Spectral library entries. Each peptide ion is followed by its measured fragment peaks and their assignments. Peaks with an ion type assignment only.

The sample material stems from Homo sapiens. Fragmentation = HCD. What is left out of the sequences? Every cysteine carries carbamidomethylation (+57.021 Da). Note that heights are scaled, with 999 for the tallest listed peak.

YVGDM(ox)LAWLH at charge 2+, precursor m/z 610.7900
(110.071,35) = imm H
(136.076,440) = imm Y
(156.077,219) = y1
(235.144,999) = a2
(263.139,220) = b2
(269.161,30) = y2
(320.092,27) = internal GDM(ox)
(455.240,204) = y3
(526.277,104) = y4
(639.367,36) = y5
(786.400,50) = y6
(894.448,122) = y8-CH4SO
(958.448,595) = y8
Estimated probability: 99%